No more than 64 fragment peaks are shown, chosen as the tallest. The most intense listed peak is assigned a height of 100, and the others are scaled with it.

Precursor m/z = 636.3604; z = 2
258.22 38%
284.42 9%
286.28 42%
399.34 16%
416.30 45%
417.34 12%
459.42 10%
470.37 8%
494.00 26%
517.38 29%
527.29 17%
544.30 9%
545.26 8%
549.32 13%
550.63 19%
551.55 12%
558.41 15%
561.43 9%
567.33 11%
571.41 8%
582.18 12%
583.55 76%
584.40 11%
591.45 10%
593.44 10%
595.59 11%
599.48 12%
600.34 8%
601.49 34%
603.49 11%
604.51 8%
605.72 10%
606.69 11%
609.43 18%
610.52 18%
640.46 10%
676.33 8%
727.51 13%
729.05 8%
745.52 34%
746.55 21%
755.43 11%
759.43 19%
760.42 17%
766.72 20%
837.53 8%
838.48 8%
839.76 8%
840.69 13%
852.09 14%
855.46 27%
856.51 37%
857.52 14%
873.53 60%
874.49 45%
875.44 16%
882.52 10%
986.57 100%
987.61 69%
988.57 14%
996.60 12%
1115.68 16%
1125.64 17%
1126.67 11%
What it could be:
* (+57.02)-VEIQLDKIEK (confidence 0.80)
* something else (confidence 0.20)
Annotated peaks: y(8) 986.57, y(8)+i 987.61, y(7) 873.53, b(2) 286.28, a(2) 258.22, y(7)-NH3 856.51, y(6) 745.52, y(4) 517.38, y(8)²⁺ 494.00, y(6)+i 746.55, b(9) 1125.64, b(4) 527.29, b(3) 399.34, y(9) 1115.68, y(9)²⁺ 558.41, y(7)-NH3+i 857.52, b(8) 996.60, b(6) 755.43, b(9)+i 1126.67, b(5) 640.46

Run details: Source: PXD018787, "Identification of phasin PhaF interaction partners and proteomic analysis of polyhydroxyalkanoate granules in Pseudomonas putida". Sample from Pseudomonas putida KT2440. Sample conditions: strain: KT2440; material: PHA granules; medium: M63 nitrogen-limited minimal medium with 15 mM sodium octanoate; time: 24 hours; extract: sucrose gradient granule isolation. Proteolytic enzyme: trypsin. Peptides were fragmented with CID and the spectra were recorded on LTQ Orbitrap Velos. Low-resolution MS/MS; allow 0.5 m/z on fragment masses.